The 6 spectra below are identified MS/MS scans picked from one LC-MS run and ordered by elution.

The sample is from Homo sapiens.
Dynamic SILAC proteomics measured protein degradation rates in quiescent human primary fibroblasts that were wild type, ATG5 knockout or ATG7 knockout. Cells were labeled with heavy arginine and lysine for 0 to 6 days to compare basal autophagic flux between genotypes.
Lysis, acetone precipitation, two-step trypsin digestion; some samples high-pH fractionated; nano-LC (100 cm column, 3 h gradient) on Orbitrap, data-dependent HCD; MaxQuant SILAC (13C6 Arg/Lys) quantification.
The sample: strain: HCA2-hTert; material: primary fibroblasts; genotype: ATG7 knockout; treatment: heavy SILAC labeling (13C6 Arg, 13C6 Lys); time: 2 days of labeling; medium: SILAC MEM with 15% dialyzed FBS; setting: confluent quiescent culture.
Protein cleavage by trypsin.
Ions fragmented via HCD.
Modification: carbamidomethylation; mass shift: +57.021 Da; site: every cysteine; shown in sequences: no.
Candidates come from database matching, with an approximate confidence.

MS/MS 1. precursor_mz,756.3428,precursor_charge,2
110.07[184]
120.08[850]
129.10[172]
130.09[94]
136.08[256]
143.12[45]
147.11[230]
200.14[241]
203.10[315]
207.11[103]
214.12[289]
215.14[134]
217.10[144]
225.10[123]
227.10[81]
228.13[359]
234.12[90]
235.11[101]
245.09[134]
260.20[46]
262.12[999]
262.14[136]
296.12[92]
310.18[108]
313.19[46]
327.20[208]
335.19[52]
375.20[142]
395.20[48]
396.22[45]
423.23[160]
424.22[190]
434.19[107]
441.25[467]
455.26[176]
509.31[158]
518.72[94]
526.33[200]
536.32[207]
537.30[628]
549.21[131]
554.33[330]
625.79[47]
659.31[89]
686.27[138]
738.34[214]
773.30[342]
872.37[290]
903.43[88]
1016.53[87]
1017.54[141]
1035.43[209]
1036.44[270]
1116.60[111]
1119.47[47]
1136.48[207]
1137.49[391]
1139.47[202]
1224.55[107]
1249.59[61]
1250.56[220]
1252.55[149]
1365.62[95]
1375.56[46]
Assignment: FNLTYVSHDGDDK isolated at M+1
Certainty: 90%
Close rivals: none found
Calculated monoisotopic mass: 1509.6736 Da | Species: Homo sapiens
Identified fragments:
  147.11 y1
  262.14 y2
  434.19 y4
  549.21 y5
  686.27 y6
  773.30 y7
  872.37 y8
  1035.43 y9
  1136.48 y10
  262.12 b2
  375.20 b3
  129.10 y1-H2O
  130.09 y1-NH3
  245.09 b2-NH3
  234.12 a2
  110.07 immonium H
  120.08 immonium F
  136.08 immonium Y
  1036.44 y9+i
  1137.49 y10+i

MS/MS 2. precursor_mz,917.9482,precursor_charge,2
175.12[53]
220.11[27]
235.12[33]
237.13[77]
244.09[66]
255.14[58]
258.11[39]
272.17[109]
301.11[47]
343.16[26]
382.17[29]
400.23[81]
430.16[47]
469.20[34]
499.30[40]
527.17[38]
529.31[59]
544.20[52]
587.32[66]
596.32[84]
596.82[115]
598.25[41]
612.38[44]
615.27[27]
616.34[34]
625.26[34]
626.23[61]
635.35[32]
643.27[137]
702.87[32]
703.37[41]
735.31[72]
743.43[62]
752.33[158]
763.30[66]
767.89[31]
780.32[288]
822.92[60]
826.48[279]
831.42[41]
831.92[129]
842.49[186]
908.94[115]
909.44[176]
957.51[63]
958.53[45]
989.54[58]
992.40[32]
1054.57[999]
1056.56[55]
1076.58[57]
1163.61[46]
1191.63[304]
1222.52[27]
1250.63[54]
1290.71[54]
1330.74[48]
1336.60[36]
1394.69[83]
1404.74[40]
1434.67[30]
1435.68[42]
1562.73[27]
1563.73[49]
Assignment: GDQENVHPDVMLVQPR isolated at M+1
Certainty: 90%
Close rivals: none found
Calculated monoisotopic mass: 1832.8839 Da | Species: Homo sapiens
Identified fragments:
  175.12 y1
  272.17 y2
  400.23 y3
  499.30 y4
  612.38 y5
  743.43 y6
  842.49 y7
  957.51 y8
  1054.57 y9
  1191.63 y10
  596.32 y10^2
  1404.74 y12
  702.87 y12^2
  831.42 y14^2
  301.11 b3
  430.16 b4
  544.20 b5
  643.27 b6
  780.32 b7
  992.40 b9
  1222.52 b11
  1434.67 b13
  1562.73 b14
  255.14 y2-NH3
  587.32 y10-H2O^2
  822.92 y14-NH3^2
  527.17 b5-NH3
  625.26 b6-H2O
  626.23 b6-NH3
  763.30 b7-NH3
  615.27 a6
  752.33 a7
  908.94 precursor-NH3^2
  235.12 internal-HP
  237.13 internal-VH
  244.09 internal-DQ
  258.11 internal-QE
  343.16 internal-ENV
  596.82 y10^2+i
  703.37 y12^2+i
  831.92 y14^2+i
  909.44 precursor-NH3^2+i
  1435.68 b13+i
  1563.73 b14+i

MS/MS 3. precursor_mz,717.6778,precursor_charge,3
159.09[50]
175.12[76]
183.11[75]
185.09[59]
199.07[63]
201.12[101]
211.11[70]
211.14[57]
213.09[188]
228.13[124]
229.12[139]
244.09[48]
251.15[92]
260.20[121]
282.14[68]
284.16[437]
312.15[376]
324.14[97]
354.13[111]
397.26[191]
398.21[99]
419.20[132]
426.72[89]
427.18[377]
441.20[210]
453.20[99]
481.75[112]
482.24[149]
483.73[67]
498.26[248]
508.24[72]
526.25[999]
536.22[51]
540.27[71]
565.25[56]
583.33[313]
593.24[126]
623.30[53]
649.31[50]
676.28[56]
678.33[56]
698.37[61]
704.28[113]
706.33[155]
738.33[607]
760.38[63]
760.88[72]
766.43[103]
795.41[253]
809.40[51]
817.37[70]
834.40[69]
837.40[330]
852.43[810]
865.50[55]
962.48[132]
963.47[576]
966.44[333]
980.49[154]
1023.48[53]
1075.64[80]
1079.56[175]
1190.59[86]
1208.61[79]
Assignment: [Acetyl]-M[Oxidation]DIDVPDVEVQGPDWHLK
Certainty: 99%
Close rivals: none found
Calculated monoisotopic mass: 2149.9990 Da | Error: +5.8 ppm | Species: Homo sapiens
Identified fragments:
  260.20 y2
  397.26 y3
  583.33 y4
  698.37 y5
  795.41 y6
  398.21 y6^2
  852.43 y7
  426.72 y7^2
  980.49 y8
  1079.56 y9
  1208.61 y10
  760.38 y13^2
  962.48 y8-H2O
  963.47 y8-NH3
  481.75 y8-H2O^2
  482.24 y8-NH3^2
  1190.59 y10-H2O
  312.15 internal-DVP
  427.18 internal-DVPD
  441.20 internal-PDVE
  536.22 internal-PDWH
  159.09 immonium W
  760.88 y13^2+i

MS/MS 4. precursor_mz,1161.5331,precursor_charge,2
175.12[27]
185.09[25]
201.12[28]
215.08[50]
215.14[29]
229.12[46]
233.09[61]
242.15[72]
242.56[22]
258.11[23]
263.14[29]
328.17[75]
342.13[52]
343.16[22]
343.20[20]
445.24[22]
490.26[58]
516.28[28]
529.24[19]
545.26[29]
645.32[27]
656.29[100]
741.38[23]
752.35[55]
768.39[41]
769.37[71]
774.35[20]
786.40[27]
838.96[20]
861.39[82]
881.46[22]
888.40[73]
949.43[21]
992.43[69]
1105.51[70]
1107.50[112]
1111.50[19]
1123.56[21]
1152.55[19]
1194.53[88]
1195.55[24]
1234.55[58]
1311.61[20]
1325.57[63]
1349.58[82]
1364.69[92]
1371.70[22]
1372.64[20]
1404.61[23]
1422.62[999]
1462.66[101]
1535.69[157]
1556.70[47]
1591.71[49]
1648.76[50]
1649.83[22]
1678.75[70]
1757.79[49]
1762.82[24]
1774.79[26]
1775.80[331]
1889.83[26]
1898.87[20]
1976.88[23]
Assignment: LQTTDNLLPMSPEEFDEVSR isolated at M+1
Certainty: 90%
Close rivals: none found
Calculated monoisotopic mass: 2320.0893 Da | Species: Homo sapiens
Identified fragments:
  175.12 y1
  490.26 y4
  752.35 y6
  1107.50 y9
  1194.53 y10
  1325.57 y11
  1422.62 y12
  1535.69 y13
  1762.82 y15
  242.15 b2
  343.20 b3
  786.40 b7
  992.43 y8-H2O
  1404.61 y12-H2O
  656.29 b6-NH3
  768.39 b7-H2O
  769.37 b7-NH3
  881.46 b8-H2O
  1152.55 precursor-NH3^2
  185.09 internal-SP
  201.12 internal-EV-CO
  229.12 internal-EV
  343.16 internal-DNL

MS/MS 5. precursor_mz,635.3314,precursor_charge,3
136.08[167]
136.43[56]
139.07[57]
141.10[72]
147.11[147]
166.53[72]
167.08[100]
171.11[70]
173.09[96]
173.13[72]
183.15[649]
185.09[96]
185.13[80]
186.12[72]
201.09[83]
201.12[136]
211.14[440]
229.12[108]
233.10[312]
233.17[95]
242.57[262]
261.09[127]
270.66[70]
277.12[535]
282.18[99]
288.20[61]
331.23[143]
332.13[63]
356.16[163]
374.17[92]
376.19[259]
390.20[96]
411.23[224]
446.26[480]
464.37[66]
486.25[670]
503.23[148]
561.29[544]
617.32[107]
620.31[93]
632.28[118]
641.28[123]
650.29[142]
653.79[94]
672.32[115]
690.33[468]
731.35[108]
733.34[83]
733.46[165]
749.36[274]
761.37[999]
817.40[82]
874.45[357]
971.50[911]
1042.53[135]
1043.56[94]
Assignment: EMIFEVLAPLAEN[Deamidated]DAIK
Certainty: 99%
Close rivals: none found
Calculated monoisotopic mass: 1902.9649 Da | Error: +3.9 ppm | Species: Homo sapiens
Identified fragments:
  147.11 y1
  331.23 y3
  446.26 y4
  561.29 y5
  690.33 y6
  761.37 y7
  874.45 y8
  971.50 y9
  486.25 y9^2
  1042.53 y10
  261.09 b2
  374.17 b3
  650.29 b5
  749.36 b6
  672.32 y6-H2O
  356.16 b3-H2O
  503.23 b4-H2O
  632.28 b5-H2O
  731.35 b6-H2O
  233.10 a2
  173.09 internal-AE-CO
  183.15 internal-PL-CO
  185.13 internal-LA
  201.09 internal-AE
  201.12 internal-EV-CO
  211.14 internal-PL
  229.12 internal-EV
  277.12 internal-FE
  282.18 internal-LAP
  376.19 internal-FEV
  390.20 internal-IFE
  411.23 internal-PLAE
  641.28 internal-PLAEN[Deamidated]D

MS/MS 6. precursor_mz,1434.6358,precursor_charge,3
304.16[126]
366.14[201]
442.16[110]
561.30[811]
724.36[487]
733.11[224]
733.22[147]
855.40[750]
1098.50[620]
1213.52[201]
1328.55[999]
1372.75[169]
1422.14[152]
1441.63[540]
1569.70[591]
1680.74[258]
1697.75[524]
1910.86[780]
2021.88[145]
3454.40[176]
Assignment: AVYDYSAADEDEVSFQDGDTIVNVQQIDDGWMYGTVER isolated at M+1
Certainty: 90%
Close rivals: none found
Calculated monoisotopic mass: 4299.8703 Da | Species: Homo sapiens
Identified fragments:
  304.16 y2
  561.30 y5
  724.36 y6
  855.40 y7
  1098.50 y9
  1213.52 y10
  1328.55 y11
  1441.63 y12
  1569.70 y13
  1697.75 y14
  1910.86 y16
  1680.74 y14-NH3
  442.16 internal-YDY